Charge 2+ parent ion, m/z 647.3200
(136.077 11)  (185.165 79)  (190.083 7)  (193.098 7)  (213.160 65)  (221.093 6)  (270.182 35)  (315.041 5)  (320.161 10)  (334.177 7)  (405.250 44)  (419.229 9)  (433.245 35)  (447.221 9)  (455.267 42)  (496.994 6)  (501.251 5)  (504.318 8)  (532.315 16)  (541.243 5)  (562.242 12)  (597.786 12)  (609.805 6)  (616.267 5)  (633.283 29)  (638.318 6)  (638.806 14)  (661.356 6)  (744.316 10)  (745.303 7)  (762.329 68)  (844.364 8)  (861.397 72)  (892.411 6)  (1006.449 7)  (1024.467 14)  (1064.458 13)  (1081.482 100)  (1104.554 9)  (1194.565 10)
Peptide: VLGYVEADKENG (almost certain, 99%)
Modified residues: none
Molecular formula: C56H88N14O21
Intensity explained: 90%
Bond coverage: 10 of 11
Protein: Signal-transducing adaptor protein 2 (STAP2, Q9UGK3)
Precursor neutral mass: 1292.625 Da
Order not shown by the fragments: K9-E10
Peaks accounted for: 136.077 = imm(Y), 185.165 = a2, 190.083 = y2, 193.098 = internal GY-CO, 213.160 = b2, 221.093 = internal GY, 270.182 = b3, 320.161 = internal GYV, 334.177 = internal LGY, 405.250 = a4, 433.245 = b4, 447.221 = y4, 504.318 = a5, 532.315 = b5, 541.243 = y10(2+), 562.242 = y5, 597.786 = y11(2+), 609.805 = b11(2+), 633.283 = y6, 638.318 = precursor-H2O(2+), 638.806 = precursor-NH3(2+), 661.356 = b6, 744.316 = y7-H2O, 745.303 = y7-NH3, 762.329 = y7, 844.364 = y8-NH3, 861.397 = y8, 1006.449 = y9-H2O, 1024.467 = y9, 1064.458 = y10-NH3, 1081.482 = y10, 1104.554 = b10, 1194.565 = y11

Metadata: The sample originates from Homo sapiens. Acquired with HCD fragmentation.